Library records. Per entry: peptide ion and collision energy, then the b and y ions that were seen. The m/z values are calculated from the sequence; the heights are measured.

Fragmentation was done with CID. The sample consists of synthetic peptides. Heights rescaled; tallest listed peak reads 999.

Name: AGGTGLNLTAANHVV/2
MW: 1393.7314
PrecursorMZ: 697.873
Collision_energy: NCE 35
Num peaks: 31
217.155 13 y2
287.135 47 b4
344.156 26 b5
354.214 101 y3
356.193 11 y7^2
457.241 90 b6
468.257 187 y4
526.298 49 y10^2
539.294 391 y5
571.283 100 b7
589.799 498 b13^2
605.333 138 y12^2
610.331 678 y6
633.844 196 y13^2
639.333 615 b14^2
662.354 73 y14^2
684.367 148 b8
711.378 819 y7
785.415 117 b9
824.462 538 y8
856.452 125 b10
927.489 88 b11
938.505 999 y9
1041.532 84 b12
1051.589 153 y10
1108.611 278 y11
1178.591 58 b13
1209.659 5 y12
1266.680 5 y13
1277.660 1 b14
1323.702 1 y14

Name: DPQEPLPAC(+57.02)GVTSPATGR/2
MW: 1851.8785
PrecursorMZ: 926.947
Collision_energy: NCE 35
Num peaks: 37
333.188 6 y3
341.146 23 b3
404.225 7 y4
423.227 8 y9^2
470.188 290 b4
501.278 195 y5
503.243 1 y10^2
567.241 29 b5
587.288 143 y12^2
588.310 129 y6
643.830 8 y13^2
680.325 354 b6
689.358 176 y7
692.356 231 y14^2
756.877 63 y15^2
777.378 15 b7
788.426 28 y8
820.907 160 y16^2
845.448 99 y9
848.415 57 b8
869.433 173 y17^2
1005.478 110 y10
1008.445 59 b9
1065.467 16 b10
1076.515 33 y11
1164.535 111 b11
1173.568 999 y12
1265.583 83 b12
1286.652 38 y13
1352.615 158 b13
1383.705 982 y14
1449.668 2 b14
1512.748 84 y15
1520.705 19 b15
1621.753 28 b16
1640.806 3 y16
1678.774 10 b17

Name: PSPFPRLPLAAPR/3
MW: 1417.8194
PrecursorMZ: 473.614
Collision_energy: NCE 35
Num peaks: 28
172.108 1 y3^2
175.119 6 y1
185.092 61 b2
264.169 2 y5^2
272.172 2 y2
282.145 1 b3
312.695 4 y6^2
341.687 3 b6^2
343.209 5 y3
369.237 1 y7^2
398.229 5 b7^2
414.246 8 y4
429.213 9 b4
447.288 5 y8^2
495.814 60 y9^2
503.298 4 b9^2
526.266 2 b5
527.330 2 y5
538.816 3 b10^2
569.348 30 y10^2
574.335 3 b11^2
617.875 999 y11^2
624.383 5 y6
661.391 95 y12^2
682.367 1 b6
737.467 1 y7
795.451 1 b7
893.568 1 y8

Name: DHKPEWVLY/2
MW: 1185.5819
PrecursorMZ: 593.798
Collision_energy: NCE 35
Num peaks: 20
182.081 30 y1
253.093 93 b2
295.165 152 y2
304.145 1 b5^2
381.188 33 b3
394.234 8 y3
397.185 13 b6^2
446.719 100 b7^2
467.755 2 y7^2
478.241 2 b4
503.261 999 b8^2
536.285 68 y8^2
580.313 12 y4
607.283 25 b5
709.356 1 y5
793.363 63 b6
806.408 68 y6
892.431 261 b7
934.503 92 y7
1005.515 47 b8

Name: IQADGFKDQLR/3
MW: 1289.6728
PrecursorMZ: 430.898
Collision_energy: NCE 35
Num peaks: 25
175.119 4 y1
242.150 92 b2
266.148 2 y4^2
288.203 3 y2
313.187 11 b3
330.195 16 y5^2
380.703 1 b7^2
403.730 5 y6^2
416.262 19 y3
432.240 2 y7^2
438.217 2 b8^2
489.754 51 y8^2
502.246 2 b9^2
525.272 999 y9^2
531.289 33 y4
558.788 1 b10^2
589.302 190 y10^2
632.304 3 b6
659.383 14 y5
760.399 1 b7
806.452 1 y6
863.473 2 y7
875.426 1 b8
978.500 1 y8
1003.484 1 b9